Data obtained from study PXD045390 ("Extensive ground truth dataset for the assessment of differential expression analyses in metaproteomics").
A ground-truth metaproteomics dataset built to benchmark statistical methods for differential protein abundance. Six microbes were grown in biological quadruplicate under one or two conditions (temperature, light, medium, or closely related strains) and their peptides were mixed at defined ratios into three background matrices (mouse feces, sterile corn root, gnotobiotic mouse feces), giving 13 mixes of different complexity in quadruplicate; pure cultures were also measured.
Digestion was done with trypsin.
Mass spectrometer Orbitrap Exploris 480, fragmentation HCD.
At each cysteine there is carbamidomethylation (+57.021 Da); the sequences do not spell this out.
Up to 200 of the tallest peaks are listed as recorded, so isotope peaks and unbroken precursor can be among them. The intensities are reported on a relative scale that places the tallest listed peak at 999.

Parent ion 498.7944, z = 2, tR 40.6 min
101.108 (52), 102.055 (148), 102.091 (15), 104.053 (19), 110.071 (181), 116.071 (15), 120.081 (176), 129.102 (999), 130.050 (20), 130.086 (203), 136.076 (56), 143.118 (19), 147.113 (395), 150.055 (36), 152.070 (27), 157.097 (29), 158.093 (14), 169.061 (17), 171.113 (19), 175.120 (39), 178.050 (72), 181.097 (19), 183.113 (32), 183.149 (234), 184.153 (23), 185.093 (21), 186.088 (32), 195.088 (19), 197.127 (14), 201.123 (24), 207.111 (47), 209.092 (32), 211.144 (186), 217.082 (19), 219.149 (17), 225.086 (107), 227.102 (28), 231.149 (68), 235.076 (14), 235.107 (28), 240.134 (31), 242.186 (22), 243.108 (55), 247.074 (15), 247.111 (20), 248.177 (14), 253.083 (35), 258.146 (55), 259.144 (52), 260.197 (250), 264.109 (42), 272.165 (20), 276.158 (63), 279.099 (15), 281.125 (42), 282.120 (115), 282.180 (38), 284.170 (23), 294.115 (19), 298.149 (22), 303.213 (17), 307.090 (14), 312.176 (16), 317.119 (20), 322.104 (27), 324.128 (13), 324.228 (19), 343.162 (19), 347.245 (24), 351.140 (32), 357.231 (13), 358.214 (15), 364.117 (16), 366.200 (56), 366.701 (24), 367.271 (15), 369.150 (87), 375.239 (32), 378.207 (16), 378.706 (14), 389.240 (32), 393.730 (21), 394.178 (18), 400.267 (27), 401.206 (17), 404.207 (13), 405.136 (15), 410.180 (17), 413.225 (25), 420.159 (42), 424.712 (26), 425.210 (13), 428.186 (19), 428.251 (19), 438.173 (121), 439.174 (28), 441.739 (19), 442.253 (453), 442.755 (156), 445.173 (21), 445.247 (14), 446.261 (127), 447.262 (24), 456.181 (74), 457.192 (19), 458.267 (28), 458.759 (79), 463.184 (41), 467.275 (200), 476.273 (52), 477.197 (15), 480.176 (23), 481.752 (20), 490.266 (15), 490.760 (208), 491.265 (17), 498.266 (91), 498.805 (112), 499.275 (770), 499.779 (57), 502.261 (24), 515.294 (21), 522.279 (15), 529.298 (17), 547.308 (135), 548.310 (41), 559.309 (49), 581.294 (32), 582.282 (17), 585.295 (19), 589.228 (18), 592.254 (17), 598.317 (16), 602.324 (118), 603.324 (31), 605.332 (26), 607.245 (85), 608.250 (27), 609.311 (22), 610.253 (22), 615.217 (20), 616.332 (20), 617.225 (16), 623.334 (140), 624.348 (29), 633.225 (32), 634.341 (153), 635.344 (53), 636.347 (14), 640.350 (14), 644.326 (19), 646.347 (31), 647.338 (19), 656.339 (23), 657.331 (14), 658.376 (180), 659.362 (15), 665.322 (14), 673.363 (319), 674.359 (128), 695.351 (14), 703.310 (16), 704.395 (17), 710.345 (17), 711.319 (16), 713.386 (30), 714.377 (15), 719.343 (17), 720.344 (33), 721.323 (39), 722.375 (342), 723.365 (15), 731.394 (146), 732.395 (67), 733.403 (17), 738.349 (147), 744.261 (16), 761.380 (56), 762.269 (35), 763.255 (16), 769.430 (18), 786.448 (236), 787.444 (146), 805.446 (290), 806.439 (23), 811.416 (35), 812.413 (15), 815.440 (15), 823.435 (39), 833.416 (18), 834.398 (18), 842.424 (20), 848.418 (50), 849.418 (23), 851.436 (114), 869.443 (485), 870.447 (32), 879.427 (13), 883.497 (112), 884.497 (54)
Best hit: IPLASDRPK (confidence 99%)
Chemical formula: C44H77N13O13
Calculated monoisotopic mass: 995.5764 Da
Precursor error: -2.1 ppm
Share of listed intensity explained: 30%
Bonds covered: 7 of 8
Measured neutral mass: 995.574 Da
Order taken from the database: R7-P8
Annotated peaks: [(101.108, "immonium K"), (129.102, "y1-H2O"), (130.086, "y1-NH3"), (147.113, "y1"), (183.149, "a2"), (184.153, "a2 13C"), (211.144, "b2"), (282.180, "int PLA"), (324.228, "b3"), (393.730, "y7++"), (400.267, "y3"), (442.253, "y8++"), (442.755, "y8++ 13C"), (515.294, "y4"), (585.295, "y5-NH3"), (602.324, "y5"), (603.324, "y5 13C"), (656.339, "y6-NH3"), (673.363, "y6"), (786.448, "y7"), (787.444, "y7 13C"), (883.497, "y8"), (884.497, "y8 13C")]
Probable second peptide in the scan: KFVM[Oxidation]SELK/2 at m/z 499.27, with y2 260.197, b3 375.239, y3 389.240, y4 476.273, b5 609.311, y6 722.375, b6 738.349, b7 851.436, y7 869.443